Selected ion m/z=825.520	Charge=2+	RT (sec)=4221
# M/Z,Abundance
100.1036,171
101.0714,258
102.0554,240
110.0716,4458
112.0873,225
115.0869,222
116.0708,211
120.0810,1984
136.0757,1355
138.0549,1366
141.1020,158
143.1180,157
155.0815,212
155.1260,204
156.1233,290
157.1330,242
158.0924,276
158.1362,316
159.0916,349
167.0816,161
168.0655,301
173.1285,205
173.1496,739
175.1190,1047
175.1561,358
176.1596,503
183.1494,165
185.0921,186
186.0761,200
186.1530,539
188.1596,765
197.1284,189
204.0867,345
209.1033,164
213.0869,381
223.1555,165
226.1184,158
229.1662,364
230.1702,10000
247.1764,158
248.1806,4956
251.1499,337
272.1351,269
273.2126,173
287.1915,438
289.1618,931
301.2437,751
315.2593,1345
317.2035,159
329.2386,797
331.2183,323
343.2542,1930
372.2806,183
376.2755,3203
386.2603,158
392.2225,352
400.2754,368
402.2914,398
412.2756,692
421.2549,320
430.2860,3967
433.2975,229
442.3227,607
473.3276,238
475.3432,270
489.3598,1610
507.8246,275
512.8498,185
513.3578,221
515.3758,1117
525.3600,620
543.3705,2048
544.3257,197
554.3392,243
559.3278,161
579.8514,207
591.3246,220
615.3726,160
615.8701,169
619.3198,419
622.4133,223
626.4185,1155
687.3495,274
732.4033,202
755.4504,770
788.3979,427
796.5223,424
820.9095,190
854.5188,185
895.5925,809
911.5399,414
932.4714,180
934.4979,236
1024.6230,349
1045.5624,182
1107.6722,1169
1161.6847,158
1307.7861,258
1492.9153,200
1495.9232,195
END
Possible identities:
1) [TMT6plex]-ISIPDVGLHLK[TMT6plex] (almost certain)
Modified residues: a TMT 6/10/11-plex tag on the N-terminus and a TMT 6/10/11-plex tag on K11
Elemental formula: C71[13C]8H134N16[15N]2O19
Backbone bonds with an ion: 9 of 10
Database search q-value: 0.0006
Protein's organism: Homo sapiens
Stretches of unproven order: P4-D5
Fragment assignments:
imm. H 110.0716
tag ion 230.1702
a1+ 315.2593
b1+ 343.2542
y1+ 376.2755
a2+ 402.2914
b2-H2O+ 412.2756
int. GLHL 421.2549
b2+ 430.2860
y2+ 489.3598
a3+ 515.3758
b3-H2O+ 525.3600
b3+ 543.3705
y8++ 554.3392
int. PDVGLH 619.3198
b4-H2O+ 622.4133
y3+ 626.4185
b5+ 755.4504
y5+ 796.5223
b6+ 854.5188
y6+ 895.5925
b7+ 911.5399
b8+ 1024.6230
y8+ 1107.6722
b9+ 1161.6847
y10+ 1307.7861

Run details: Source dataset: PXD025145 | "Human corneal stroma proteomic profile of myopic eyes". The material is from Homo sapiens. Experimental condition: run type: fraction series; material: corneal stroma tissue (surgical lenticule); clinical group: myopia; tmt channels: low myopia (3 pools) and high myopia (3 pools); fraction: fraction 14. Peptides were generated by digestion with trypsin. Instrument = Q Exactive; fragmentation = HCD.